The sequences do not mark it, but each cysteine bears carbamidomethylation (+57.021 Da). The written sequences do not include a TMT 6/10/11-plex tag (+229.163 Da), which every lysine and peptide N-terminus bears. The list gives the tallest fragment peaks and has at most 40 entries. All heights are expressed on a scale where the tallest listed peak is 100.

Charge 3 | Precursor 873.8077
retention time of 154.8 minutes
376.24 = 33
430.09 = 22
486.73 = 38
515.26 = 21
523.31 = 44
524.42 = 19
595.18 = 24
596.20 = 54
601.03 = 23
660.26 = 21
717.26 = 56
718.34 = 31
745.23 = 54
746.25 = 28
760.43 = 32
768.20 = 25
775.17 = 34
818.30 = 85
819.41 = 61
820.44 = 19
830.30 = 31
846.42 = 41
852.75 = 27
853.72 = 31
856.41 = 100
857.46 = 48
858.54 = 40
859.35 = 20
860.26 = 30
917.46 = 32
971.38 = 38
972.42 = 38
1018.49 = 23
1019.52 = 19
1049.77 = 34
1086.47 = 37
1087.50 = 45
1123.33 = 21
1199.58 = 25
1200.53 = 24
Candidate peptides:
* ISAEDLIDLCELTVTGHFK, probability 0.99
Calculated mass: 2618.4031 Da | Mass error: -0.7 ppm | Share of listed intensity explained: 36% | Bonds covered: 11 of 18 | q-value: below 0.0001 | Taxon: Mus musculus | Residues the ladder does not order: I1-S2, A3-I7, C10-L12
Annotated peaks: 376.24 is y1, 430.09 is b2, 523.31 is y2, 524.42 is y2 13C, 660.26 is y3, 717.26 is y4, 718.34 is y4 13C, 745.23 is b5 or b11(2+), 818.30 is y5, 917.46 is y6, 971.38 is b7, 1018.49 is y7, 1086.47 is b8, 1199.58 is b9

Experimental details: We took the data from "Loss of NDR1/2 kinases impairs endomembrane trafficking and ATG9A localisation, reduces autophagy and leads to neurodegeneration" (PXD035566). The biological material was derived from Mus musculus. Recorded for this sample: strain: C57BL/6J background; material: hippocampus; time: postnatal day 20; extract: total proteome (phospho-enrichment flow-through), high-pH reversed-phase fraction; tmt mix: 5 control and 5 Ndr1/2 double knockout hippocampi; fraction: high-pH fraction 4. The protein sample was treated with trypsin for digestion. For these measurements the instrument was Orbitrap Eclipse and fragmentation was done by CID. Fragment tolerance: 0.5 m/z.